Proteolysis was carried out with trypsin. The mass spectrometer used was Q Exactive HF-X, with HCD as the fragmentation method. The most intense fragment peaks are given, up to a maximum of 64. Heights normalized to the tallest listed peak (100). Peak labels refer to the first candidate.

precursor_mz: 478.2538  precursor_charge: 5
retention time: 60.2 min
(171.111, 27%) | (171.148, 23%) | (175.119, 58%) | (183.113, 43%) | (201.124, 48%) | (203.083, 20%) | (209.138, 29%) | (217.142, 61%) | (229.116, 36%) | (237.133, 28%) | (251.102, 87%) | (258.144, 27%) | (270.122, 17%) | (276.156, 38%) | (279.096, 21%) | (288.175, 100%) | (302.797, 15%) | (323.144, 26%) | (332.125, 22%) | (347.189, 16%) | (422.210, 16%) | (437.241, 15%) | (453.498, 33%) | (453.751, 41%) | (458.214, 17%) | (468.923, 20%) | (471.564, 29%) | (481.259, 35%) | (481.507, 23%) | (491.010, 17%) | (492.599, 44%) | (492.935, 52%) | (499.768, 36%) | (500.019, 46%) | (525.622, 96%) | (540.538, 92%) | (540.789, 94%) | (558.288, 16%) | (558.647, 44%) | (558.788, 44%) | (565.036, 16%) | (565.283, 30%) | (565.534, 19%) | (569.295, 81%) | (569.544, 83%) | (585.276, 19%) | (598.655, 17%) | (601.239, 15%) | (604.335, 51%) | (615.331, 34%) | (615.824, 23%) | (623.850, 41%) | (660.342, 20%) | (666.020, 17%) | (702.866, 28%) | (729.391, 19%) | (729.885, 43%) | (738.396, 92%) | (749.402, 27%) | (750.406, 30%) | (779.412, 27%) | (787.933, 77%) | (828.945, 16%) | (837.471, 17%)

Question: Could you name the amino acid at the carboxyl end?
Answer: R (arginine).

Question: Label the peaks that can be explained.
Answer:
y1 +R	175.119
y4(2+) +MIR	288.175
y10(2+)	623.850
y12(3+) +GT	468.923
y13(2+) +A	738.396
y13(3+)	492.599
y14(2+) +V	787.933
y14(3+)	525.622
y15(2+) +V	837.471
y15(3+)	558.647
y16(3+) +H	604.335
y18(3+) +GQ	666.020
b2 +LD	229.116
y10-17(2+)	615.331
y13-18(2+)	729.391
y13-17(2+)	729.885
y14-17(2+)	779.412
y15-17(2+)	828.945
a2	201.124
int. GQH	323.144
int. GQHV	422.210
y13(3+) iso1	492.935

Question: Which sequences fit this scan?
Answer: LDYGQHVVAGTPGRVFDMIRR
ID confidence: 99%
Lower-ranked matches: none